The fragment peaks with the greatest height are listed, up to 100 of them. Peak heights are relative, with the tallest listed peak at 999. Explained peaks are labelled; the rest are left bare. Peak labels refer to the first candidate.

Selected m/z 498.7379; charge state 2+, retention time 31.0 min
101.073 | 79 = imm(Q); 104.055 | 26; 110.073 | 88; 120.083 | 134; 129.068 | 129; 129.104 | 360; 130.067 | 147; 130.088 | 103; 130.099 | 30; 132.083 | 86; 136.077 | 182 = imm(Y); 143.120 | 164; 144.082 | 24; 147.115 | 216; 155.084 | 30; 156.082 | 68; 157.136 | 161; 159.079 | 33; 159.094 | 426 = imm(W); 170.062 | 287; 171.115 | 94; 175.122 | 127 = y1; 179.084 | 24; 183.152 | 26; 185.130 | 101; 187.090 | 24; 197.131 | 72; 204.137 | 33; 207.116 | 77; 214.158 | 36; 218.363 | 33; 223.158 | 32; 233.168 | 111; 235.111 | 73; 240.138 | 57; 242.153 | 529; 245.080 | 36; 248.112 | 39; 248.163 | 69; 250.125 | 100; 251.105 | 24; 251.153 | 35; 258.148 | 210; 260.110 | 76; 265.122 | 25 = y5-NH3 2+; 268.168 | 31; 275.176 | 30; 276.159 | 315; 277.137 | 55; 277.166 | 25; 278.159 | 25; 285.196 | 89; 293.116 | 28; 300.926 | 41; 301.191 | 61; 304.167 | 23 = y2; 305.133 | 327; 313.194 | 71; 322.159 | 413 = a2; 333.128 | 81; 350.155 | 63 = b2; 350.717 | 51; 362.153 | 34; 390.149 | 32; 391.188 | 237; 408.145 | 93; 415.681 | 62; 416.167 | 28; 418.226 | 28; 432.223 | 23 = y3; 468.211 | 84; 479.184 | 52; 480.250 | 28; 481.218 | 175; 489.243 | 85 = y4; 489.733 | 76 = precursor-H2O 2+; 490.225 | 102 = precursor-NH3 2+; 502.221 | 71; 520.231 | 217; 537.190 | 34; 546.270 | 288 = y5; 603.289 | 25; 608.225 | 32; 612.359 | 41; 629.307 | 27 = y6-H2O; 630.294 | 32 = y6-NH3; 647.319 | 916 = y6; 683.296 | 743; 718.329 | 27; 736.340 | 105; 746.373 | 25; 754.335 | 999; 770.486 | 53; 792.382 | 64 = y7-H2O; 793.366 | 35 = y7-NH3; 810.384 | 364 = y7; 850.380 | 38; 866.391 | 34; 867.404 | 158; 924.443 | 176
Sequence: WYTGGQER
Assignment confidence: very strong
Molecular formula: C44H61N13O14; Theoretical neutral mass: 995.4461 Da; Matched intensity: 27%; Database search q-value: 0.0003
Probably co-isolated: AGLAYEDEK (2+, m/z 498.24): 129.068 [b2], 147.115 [y1], 242.153 [b3], 276.159 [y2], 391.188 [y3], 520.231 [y4], 683.296 [y5], 754.335 [y6], 924.443 [y8]

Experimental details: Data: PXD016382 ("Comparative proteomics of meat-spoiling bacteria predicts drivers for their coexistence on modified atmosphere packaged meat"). Conditions of this sample: material: bacterial cells; medium: meat simulation medium; time: exponential growth phase. Peptides were generated by digestion with trypsin. Precursors were fragmented using HCD; instrument: Q Exactive HF-X.